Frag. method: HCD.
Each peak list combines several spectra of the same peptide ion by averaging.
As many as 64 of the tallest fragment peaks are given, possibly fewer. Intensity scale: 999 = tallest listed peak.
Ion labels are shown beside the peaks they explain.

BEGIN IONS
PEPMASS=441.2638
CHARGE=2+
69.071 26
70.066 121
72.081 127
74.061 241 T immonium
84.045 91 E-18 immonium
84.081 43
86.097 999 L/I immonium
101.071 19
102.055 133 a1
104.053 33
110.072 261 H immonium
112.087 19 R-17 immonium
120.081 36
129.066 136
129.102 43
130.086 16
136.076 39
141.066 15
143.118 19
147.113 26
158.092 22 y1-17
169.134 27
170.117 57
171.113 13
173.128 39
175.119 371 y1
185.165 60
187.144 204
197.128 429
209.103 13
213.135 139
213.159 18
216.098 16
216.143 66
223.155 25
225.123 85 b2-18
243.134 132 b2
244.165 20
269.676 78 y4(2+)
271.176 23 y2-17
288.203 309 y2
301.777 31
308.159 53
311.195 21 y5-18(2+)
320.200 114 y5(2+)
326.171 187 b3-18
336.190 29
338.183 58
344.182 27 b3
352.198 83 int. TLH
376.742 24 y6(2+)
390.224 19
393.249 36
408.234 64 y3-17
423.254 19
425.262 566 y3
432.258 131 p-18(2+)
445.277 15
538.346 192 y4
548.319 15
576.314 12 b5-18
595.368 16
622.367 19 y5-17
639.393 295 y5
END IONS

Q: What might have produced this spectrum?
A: EITLHLR, near certain, 99%

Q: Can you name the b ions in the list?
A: b2 and b3.

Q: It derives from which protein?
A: Chaperone protein HtpG (htpG, P0A6Z3), residues 175 to 181.

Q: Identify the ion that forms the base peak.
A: m/z 86.097: L/I immonium, the immonium ion of leucine or isoleucine.